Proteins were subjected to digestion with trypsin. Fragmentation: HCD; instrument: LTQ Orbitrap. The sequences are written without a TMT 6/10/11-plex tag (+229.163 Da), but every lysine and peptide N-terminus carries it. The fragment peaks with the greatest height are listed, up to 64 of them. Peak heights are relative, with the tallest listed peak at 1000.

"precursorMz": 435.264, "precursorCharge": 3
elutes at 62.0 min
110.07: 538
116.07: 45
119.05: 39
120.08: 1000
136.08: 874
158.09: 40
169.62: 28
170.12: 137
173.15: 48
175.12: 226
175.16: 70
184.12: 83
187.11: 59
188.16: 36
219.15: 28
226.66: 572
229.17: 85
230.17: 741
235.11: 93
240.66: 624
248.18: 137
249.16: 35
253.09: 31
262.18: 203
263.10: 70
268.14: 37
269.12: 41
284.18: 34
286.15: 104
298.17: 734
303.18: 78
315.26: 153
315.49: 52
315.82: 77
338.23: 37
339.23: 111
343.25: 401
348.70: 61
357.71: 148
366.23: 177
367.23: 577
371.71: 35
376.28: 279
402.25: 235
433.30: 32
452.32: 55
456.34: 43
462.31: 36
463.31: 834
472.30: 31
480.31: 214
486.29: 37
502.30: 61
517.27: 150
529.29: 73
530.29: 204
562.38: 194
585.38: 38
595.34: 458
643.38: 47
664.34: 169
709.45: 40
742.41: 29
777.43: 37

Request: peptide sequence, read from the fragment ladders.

The 3+ precursor ion, m/z 435.264, has neutral mass 1302.770 Da.

y ladder as read from the C-terminus, with water plus a proton (19.018) as the base:
y1 376.28: +357.26 = K(+229.16)
y2 463.31: +87.03 = S
y3 562.38: +99.07 = V
y4 709.45: +147.07 = F
Between the last y ion and the whole peptide (MH+): 594.33 = a stretch of undetermined residues

Starting from a proton (1.007), the b series reads from the N-terminus:
b1 343.25: +342.24 = L/I with the terminal +229.16
b2 480.31: +137.06 = H
b3 595.34: +115.03 = D
b4 742.41: +147.07 = F
Subtracting water and the last b ion from MH+: 543.36 = a gap, perhaps K(+229.16) + W

The sequence assigned to this spectrum is LHDFVSK, and its computed mass is 1302.770 Da. The masses do not tell L from I, so that choice is not read from the ladders.

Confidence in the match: 99%
What each peak is: 376.28: y1 +K; 463.31: y2 +S; 562.38: y3 +V; 709.45: y4 +F; 343.25: b1 +L; 480.31: b2 +H; 240.66: b2²⁺; 595.34: b3 +D; 298.17: b3²⁺; 742.41: b4 +F; 371.71: b4²⁺; 462.31: b2-H2O; 315.26: a1; 452.32: a2; 187.11: int VS; 235.11: int DF-CO; 253.09: int HD; 263.10: int DF; 110.07: imm(H); 120.08: imm(F); 230.17: tag ion
Apparently also in the isolation window: HYLFDVQR [z=3] - 175.12: y1; 303.18: y2; 402.25: y3; 517.27: y4; 530.29: b2; 643.38: b3; 664.34: y5; 777.43: y6